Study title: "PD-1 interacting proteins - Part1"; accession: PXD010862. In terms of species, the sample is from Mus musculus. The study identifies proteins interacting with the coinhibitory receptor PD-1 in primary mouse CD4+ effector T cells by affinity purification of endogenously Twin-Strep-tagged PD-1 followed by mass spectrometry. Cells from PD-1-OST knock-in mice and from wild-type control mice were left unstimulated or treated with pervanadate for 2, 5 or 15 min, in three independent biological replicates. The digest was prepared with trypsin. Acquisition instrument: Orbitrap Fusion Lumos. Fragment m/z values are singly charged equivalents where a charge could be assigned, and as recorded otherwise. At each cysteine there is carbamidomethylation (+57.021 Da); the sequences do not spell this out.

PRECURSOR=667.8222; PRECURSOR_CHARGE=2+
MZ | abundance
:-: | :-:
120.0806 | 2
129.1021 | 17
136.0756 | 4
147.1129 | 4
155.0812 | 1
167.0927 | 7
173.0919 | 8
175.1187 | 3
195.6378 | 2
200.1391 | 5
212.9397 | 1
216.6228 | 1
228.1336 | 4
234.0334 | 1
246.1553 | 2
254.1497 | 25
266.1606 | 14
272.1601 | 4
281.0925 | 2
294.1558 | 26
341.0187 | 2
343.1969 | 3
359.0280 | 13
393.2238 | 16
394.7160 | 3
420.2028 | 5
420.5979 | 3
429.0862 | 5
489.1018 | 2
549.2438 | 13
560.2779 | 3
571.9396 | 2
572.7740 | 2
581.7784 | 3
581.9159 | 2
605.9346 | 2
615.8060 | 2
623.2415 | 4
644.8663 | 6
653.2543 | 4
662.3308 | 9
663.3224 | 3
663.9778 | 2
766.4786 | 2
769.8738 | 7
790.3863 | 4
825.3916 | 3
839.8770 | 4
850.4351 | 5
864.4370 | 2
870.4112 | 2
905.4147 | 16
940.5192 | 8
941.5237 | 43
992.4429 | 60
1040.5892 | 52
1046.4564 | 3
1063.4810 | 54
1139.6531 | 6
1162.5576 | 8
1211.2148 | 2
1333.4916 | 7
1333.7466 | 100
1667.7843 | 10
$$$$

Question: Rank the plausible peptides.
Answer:
1) ATVASDQIEMNR (99%)

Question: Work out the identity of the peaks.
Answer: 992.4429 is y8; 1063.4810 is y9; 254.1497 is b3-18; 905.4147 is y7; 549.2438 is y4; 662.3308 is y5; 1162.5576 is y10; 173.0919 is b2; 420.2028 is y3; 790.3863 is y6; 272.1601 is b3; 343.1969 is b4; 175.1187 is y1; 581.7784 is y10^2; 1046.4564 is y9-17; 572.7740 is y10-18^2; 155.0812 is b2-18

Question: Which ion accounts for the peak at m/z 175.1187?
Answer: The ion at m/z 175.1187 is y1, corresponding to the last residue (R), charge 1+.

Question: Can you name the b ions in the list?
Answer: b2, b3 and b4.